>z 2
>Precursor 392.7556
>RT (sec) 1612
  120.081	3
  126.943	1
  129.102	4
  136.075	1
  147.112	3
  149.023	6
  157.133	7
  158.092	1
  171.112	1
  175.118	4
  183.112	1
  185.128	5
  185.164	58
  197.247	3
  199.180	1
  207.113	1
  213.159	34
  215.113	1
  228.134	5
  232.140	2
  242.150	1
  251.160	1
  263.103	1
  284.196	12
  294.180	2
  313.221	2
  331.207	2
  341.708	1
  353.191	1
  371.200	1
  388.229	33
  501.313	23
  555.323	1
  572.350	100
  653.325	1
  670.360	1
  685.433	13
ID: VIAIGVGR [very strong, 99%]
Monoisotopic mass: 783.4967 Da
Mass error: -0.0 ppm
Matched intensity: 88%
Bond coverage: 7 of 7
Residues whose order the peaks leave open: none
Assignments:
m/z 175.118: y1+ +R
m/z 232.140: y2+ +G
m/z 331.207: y3+ +V
m/z 388.229: y4+ +G
m/z 501.313: y5+ +I
m/z 251.160: y5++
m/z 572.350: y6+ +A
m/z 685.433: y7+ +I
m/z 213.159: b2+ +VI
m/z 284.196: b3+ +A
m/z 158.092: y1-NH3+
m/z 215.113: y2-NH3+
m/z 371.200: y4-NH3+
m/z 555.323: y6-NH3+
m/z 185.164: a2+
m/z 157.133: internal IA-CO
m/z 171.112: internal IG
m/z 185.128: internal IA
m/z 242.150: internal AIG

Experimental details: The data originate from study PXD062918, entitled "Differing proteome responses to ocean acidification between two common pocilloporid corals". Sample: Stylophora pistillata. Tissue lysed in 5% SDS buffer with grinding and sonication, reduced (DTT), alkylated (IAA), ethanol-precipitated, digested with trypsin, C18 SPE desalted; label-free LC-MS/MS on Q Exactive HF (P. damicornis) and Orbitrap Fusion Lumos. Recorded for this sample: material: whole body tissue; treatment: seawater pCO2 ~940 ppm; time: 62 days; medium: seawater at 28 C; method: Q Exactive HF, label-free. Protease used: trypsin. Fragmentation type: HCD.